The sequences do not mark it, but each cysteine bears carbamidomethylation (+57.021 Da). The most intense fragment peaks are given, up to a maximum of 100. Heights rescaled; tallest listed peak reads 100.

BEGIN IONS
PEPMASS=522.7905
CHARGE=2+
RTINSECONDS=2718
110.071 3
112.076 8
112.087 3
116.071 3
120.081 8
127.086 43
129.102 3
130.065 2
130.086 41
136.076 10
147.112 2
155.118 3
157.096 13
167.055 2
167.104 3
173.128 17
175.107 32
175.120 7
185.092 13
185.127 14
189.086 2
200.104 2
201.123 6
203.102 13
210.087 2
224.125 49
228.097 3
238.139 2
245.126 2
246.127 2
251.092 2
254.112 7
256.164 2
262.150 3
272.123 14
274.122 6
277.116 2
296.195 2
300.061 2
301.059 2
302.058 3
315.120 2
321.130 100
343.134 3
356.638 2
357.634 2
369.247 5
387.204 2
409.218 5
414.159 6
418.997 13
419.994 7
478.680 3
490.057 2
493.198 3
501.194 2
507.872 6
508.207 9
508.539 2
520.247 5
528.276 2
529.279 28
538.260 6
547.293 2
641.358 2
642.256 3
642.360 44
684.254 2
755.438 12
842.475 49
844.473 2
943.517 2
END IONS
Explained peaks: y1+ +R[+10.0083] at 185.127, y2+ +A at 256.164, y3+ +L at 369.247, y4+ +C at 529.279, y5+ +L at 642.360, y6+ +I at 755.438, y7+ +S at 842.475, y8+ +T at 943.517, b2+ +TT at 203.102, b2-H2O+ at 185.092, b3-H2O+ at 272.123, a2+ at 175.107, int ILC at 387.204
Best match: TTSILCLAR[+10.0083] 99%
Modifications: a heavy SILAC label on R9
Molecular formula: C37[13C]6H79N9[15N]4O14S
Precursor error: -0.8 ppm
Bonds covered: 8 of 8
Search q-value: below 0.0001
Protein match: Replication factor C subunit 2 (RFC2, P35250)
Location: 83-91
Protein's organism: Homo sapiens
Observed mass: 1043.566 Da
Stretches of unproven order: none

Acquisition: The biological material was derived from Homo sapiens. Experimental condition: strain: HEK293T; material: nuclear extract pull-down; extract: mononucleosome pull-down, in-gel digest; bait: H2AK119ub1 mononucleosome and unmodified H2A mononucleosome mixed. Digested with trypsin. Tandem mass spectra were obtained on Q Exactive by means of HCD fragmentation.